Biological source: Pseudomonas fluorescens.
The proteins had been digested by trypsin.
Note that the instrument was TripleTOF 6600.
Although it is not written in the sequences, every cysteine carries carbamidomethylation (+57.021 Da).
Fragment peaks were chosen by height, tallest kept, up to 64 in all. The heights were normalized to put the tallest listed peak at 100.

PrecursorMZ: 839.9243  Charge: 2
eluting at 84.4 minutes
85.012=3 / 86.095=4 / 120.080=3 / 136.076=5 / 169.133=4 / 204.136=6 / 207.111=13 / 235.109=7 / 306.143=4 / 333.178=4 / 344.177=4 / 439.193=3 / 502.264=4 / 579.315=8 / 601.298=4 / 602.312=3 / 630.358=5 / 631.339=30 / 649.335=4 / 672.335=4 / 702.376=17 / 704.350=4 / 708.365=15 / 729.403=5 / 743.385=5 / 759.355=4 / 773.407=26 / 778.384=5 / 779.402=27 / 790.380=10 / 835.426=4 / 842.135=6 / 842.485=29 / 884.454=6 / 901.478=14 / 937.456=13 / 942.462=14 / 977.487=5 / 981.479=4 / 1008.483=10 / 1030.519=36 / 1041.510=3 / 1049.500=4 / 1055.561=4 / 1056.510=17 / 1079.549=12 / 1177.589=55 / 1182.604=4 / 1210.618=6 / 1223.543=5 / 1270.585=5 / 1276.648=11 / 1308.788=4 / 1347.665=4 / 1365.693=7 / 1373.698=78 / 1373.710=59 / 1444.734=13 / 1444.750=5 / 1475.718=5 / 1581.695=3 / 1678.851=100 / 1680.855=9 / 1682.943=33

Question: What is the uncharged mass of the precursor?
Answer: That works out to 1677.834 Da: (m/z − 1.00728) × 2.

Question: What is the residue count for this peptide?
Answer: It contains 16 residues.

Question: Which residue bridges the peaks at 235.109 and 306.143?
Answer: They sit 71.034 apart, and that matches alanine (A) (residue mass 71.037).

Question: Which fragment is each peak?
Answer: y2 = 204.136 | y3 = 333.178 | y6 = 631.339 | y7 = 702.376 | y8 = 773.407 | y9 = 901.478 | y10 = 1030.519 | y11 = 1177.589 | y12 = 1276.648 | y13 = 1373.710 | y14 = 1444.750 | b2 = 235.109 | b3 = 306.143 | b5 = 502.264 | b6 = 649.335 | b7 = 778.384 | b9 = 977.487 | b14 = 1475.718 | y9-NH3 = 884.454 | a2 = 207.111 | precursor = 1678.851 | internal PVFEQ = 601.298 | internal PVFEQA = 672.335 | imm. L/I = 86.095 | imm. F = 120.080

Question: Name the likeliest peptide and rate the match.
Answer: SFAPVFEQAAGQLEGK
Chance of being right: 0.99

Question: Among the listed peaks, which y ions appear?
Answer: y2, y3, y6, y7, y8, y9, y10, y11, y12, y13 and y14.

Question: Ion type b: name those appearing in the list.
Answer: b2, b3, b5, b6, b7, b9 and b14.

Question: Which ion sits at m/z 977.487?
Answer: Assignment for m/z 977.487: b9, i.e. the first 9 residues (SFAPVFEQA), charge 1+.

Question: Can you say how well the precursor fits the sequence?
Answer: Calculation gives m/z 839.9254, hence an error of -1.3 ppm.